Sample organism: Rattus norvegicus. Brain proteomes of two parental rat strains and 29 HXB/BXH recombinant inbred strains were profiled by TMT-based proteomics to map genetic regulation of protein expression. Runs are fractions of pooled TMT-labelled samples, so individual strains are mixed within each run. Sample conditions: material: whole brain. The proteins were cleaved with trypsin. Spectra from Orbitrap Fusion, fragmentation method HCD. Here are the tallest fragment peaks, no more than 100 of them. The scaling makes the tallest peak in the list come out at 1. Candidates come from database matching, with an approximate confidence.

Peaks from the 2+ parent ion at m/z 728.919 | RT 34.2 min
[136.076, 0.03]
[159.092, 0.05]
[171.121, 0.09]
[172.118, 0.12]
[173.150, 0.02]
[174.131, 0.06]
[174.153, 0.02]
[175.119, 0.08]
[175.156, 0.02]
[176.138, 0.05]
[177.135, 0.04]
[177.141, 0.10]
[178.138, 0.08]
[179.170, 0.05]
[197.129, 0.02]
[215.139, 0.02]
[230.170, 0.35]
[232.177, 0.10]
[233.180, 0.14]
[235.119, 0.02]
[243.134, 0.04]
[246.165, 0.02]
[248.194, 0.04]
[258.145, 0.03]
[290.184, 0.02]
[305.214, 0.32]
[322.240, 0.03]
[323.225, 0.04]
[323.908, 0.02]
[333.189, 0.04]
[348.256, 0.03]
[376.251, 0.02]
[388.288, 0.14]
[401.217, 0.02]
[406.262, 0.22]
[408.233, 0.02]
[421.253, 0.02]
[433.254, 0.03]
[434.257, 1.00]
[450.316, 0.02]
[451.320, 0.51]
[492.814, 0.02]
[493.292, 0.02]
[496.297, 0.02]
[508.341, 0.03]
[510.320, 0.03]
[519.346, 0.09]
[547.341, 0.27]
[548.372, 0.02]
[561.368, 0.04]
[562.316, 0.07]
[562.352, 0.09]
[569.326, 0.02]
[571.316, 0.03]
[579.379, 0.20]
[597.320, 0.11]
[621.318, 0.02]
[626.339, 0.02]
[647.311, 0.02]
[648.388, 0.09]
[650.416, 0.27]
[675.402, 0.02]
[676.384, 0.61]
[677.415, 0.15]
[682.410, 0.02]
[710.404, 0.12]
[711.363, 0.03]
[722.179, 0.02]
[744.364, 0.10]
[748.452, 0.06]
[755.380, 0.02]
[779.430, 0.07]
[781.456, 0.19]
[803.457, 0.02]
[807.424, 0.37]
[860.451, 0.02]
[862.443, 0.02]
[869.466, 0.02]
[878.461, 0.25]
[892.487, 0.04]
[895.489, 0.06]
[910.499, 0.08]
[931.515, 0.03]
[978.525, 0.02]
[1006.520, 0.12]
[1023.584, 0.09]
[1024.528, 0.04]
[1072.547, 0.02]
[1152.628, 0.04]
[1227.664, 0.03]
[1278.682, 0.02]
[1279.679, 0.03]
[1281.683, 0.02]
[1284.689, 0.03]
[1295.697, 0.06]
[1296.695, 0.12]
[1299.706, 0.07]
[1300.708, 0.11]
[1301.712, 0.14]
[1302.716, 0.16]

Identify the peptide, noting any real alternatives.
1. [TMTpro]-EIEMAQK[TMTpro]	99%

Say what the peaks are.
451.320 y1; 579.379 y2; 650.416 y3; 781.456 y4; 910.499 y5; 1023.584 y6; 434.257 b1; 547.341 b2; 676.384 b3; 807.424 b4; 878.461 b5; 1006.520 b6; 561.368 y2-H2O; 562.352 y2-NH3; 892.487 y5-H2O; 860.451 b5-H2O; 406.262 a1; 519.346 a2; 648.388 a3; 779.430 a4; 978.525 a6; 215.139 IE-CO internal; 243.134 IE internal; 305.214 intact tag
Looks chimeric with: [TMTpro]-EQLQAGWSVHPGAQTDR, charge 3, m/z 728.71; its peaks: 175.119 y1; 562.316 b2; 647.311 y6; 675.402 b3; 744.364 y7; 803.457 b4; 931.515 b6